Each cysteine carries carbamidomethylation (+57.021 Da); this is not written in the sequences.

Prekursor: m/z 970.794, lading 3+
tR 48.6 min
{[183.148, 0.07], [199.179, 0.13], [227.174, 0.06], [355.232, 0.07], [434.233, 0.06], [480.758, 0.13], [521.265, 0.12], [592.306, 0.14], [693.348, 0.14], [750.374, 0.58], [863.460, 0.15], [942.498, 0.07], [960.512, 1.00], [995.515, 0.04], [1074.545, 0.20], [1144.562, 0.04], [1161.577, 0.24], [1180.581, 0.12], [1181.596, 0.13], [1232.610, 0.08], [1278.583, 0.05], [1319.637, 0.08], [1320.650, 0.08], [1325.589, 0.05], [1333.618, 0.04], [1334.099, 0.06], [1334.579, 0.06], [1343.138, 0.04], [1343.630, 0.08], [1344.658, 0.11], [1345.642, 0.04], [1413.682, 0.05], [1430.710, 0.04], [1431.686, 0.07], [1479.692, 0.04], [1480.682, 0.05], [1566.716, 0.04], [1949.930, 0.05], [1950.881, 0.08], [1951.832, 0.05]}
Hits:
1. ILQTDLSHSGQYSCSASNPLGTASSTAR selected as M+1 (0.70)
2. ILQTDLSHSGQ(deam)YSCSASNPLGTASSTAR (0.20)
The extra dalton could be deamidation or an isotope peak.
From protein: Titin (Ttn, A2ASS6); Observed mass: 2909.360 Da (M+1 peak)
Peak annotations, taking the likeliest candidate: a2+ (199.179) | b2+ (227.174) | b3+ (355.232) | y4+ (434.233) | y10++ (480.758) | y5+ (521.265) | y6+ (592.306) | y7+ (693.348) | y8+ (750.374) | y9+ (863.460) | y10-H2O+ (942.498) | y10+ (960.512) | b9+ (995.515) | y11+ (1074.545) | y12-NH3+ (1144.562) | y12+ (1161.577) | b11+ (1180.581) | y13+ (1232.610) | y14+ (1319.637) | y14+ isotope (1320.650) | b12+ (1343.630) | b13-NH3+ (1413.682) | b13+ (1430.710) | y15+ (1479.692) | y16+ (1566.716)

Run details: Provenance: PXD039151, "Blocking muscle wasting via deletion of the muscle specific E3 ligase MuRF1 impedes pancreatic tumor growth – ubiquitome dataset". Source organism: Mus musculus. Digestion of the proteins employed trypsin. Fragmentation was carried out by HCD, with Orbitrap Fusion Lumos as the instrument.